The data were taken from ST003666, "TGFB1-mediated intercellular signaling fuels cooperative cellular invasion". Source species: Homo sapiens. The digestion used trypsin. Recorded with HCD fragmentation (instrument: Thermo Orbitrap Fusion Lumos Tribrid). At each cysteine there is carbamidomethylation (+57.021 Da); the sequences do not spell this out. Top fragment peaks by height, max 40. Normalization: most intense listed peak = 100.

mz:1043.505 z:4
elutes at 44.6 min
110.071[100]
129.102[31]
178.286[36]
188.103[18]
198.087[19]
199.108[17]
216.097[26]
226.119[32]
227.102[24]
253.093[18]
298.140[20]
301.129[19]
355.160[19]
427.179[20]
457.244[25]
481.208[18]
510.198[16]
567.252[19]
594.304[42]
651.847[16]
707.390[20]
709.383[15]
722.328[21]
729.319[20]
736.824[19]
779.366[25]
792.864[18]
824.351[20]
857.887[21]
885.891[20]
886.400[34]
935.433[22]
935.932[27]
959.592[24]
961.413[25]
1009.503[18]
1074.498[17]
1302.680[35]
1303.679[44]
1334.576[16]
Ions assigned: {"110.071": "imm(H)", "129.102": "y1-H2O+", "188.103": "a2+", "198.087": "b2-H2O+", "199.108": "int PE-CO", "216.097": "b2+", "226.119": "int PQ", "227.102": "int PE", "253.093": "int HD", "298.140": "b3-NH3+", "301.129": "int HY", "355.160": "int PQE", "427.179": "int PEAE", "457.244": "y3+", "481.208": "b8++", "510.198": "int HDQE", "567.252": "b5+", "594.304": "y4+", "651.847": "y10++", "707.390": "y5+", "709.383": "int PQELQL", "792.864": "b13++", "824.351": "b7+", "885.891": "b15++", "886.400": "b15++ isotope", "935.433": "b16++", "935.932": "b16++ isotope", "961.413": "b8+", "1074.498": "b9+", "1302.680": "y10+", "1303.679": "y10+ isotope", "1334.576": "b11+"}
Proposed peptides:
* NTVHDQEHIMEHLEGVINKPEAEMSPQELQLHYFK	highly likely, 90%
PTMs: none
Elemental formula: C183H280N50O58S2
Theoretical neutral mass: 4169.9939 Da
Bond coverage: 13 of 34
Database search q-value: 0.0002
Species: Homo sapiens